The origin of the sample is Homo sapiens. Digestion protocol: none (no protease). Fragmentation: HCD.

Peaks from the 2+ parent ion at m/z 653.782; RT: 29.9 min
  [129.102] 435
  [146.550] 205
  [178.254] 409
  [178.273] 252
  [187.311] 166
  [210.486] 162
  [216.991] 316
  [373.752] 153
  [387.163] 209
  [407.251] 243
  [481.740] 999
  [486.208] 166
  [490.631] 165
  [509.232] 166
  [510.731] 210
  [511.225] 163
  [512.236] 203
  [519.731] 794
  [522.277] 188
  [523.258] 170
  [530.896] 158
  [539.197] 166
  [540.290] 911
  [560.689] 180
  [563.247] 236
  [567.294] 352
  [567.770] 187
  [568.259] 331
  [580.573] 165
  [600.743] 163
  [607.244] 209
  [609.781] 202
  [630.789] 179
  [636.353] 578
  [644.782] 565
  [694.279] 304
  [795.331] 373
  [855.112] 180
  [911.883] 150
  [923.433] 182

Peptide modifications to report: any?
None to report.

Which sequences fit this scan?
1. RDDGYSTKDSY: 99%

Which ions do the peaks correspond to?
387.163 b3, 510.731 b9-18(2+), 512.236 y4, 519.731 b9(2+), 563.247 b10(2+), 607.244 b5, 644.782 precursor-18(2+), 694.279 b6, 795.331 b7, 923.433 b8